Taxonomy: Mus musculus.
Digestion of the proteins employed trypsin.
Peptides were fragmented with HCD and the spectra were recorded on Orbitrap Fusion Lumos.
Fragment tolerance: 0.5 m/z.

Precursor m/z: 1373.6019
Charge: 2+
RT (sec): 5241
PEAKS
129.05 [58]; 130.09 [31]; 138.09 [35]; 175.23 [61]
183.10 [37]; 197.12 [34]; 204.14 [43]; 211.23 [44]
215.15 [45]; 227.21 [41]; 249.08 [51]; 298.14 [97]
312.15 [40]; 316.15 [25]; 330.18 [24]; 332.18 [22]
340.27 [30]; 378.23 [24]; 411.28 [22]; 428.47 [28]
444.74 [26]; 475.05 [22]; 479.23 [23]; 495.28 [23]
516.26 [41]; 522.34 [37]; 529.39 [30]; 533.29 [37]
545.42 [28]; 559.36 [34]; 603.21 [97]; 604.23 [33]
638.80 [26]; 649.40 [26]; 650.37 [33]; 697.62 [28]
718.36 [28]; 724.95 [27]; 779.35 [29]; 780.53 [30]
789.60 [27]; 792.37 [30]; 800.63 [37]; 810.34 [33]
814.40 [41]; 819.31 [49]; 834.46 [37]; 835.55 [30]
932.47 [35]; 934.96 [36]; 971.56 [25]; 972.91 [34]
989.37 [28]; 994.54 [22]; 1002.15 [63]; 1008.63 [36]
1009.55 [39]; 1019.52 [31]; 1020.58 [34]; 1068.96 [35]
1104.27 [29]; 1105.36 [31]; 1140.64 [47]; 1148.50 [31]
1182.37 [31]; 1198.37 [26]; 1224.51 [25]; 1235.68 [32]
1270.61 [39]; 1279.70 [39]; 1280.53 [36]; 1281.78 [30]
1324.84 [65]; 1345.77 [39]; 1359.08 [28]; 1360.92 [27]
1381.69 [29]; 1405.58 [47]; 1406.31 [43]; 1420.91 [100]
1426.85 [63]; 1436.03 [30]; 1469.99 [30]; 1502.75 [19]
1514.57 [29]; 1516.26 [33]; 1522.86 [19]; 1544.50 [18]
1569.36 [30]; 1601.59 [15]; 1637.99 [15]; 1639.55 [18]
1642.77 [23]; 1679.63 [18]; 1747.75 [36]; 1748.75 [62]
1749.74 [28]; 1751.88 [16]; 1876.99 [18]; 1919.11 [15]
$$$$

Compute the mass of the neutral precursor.
With 1.00728 as the proton mass, (m/z − 1.00728) × 2 = 2745.189 Da.

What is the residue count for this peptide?
23 residues in total.

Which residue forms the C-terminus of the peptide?
R, arginine.

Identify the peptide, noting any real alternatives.
TTLYFDEEPELEMESLTDSPEDR
Assignment confidence: confident, 99%

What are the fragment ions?
  603.21 y5+
  298.14 b3-H2O+
  175.23 y1+
  819.31 y7+
  516.26 y4+
  1279.70 y11+
  1747.75 y15+
  1280.53 y11+ 13C
  932.47 y8+
  604.23 y5+ 13C
  1019.52 y9+
  1148.50 y10+
  718.36 y6+
  971.56 a8+
  316.15 b3+
  479.23 b4+
  994.54 y17-H2O++
  1876.99 y16+

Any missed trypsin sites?
No.

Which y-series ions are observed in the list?
y1, y4, y5, y6, y7, y8, y9, y10, y11, y15 and y16.

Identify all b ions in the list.
b3 and b4.